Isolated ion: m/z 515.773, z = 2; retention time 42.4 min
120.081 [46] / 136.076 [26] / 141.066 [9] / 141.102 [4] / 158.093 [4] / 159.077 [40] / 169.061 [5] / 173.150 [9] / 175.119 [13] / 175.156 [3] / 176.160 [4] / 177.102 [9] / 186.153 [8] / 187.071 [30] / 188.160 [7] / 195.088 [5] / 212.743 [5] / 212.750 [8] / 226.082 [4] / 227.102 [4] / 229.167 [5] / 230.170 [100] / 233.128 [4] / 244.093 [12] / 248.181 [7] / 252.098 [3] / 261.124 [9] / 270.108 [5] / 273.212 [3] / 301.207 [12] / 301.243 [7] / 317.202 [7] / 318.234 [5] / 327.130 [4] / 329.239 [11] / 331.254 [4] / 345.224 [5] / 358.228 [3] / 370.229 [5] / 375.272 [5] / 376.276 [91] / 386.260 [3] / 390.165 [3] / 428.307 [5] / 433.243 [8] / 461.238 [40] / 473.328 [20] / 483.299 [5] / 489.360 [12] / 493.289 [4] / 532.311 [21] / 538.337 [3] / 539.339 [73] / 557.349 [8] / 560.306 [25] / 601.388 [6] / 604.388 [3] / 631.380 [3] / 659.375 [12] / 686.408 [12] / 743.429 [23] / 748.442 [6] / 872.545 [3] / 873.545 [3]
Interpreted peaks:
120.081 → immonium F
136.076 → immonium Y
141.066 → b2-H2O
159.077 → b2
226.082 → GEG-H2O internal
230.170 → cleaved tag
244.093 → GEG internal
270.108 → b3-H2O
327.130 → b4-H2O
376.276 → y1
539.339 → y2
686.408 → y3
743.429 → y4
Ranking:
* TGEGFYK[TMT6plex] (prob. 0.99)
Chemical formula: C45[13C]4H72N9[15N]O14; Cleavages seen: 5 of 6; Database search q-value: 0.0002; Protein: Hydroxyacyl-coenzyme A dehydrogenase, mitochondrial (Hadh, Q61425); Residues: 306-312; Organism: Mus musculus; Measured neutral mass: 1029.531 Da; Order taken from the database: T1-G2

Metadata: Source species: Mus musculus. Mice were colonized from birth with the minimal microbiota Oligo-MM with or without Extibacter muris and fed a low-fat or high-fat diet for eight weeks. Liver proteomes were measured by TMT-labelled untargeted proteomics to assess the effect of E. muris colonization. Sample conditions: material: liver. The digest was prepared with trypsin. Data acquired on Q Exactive HF.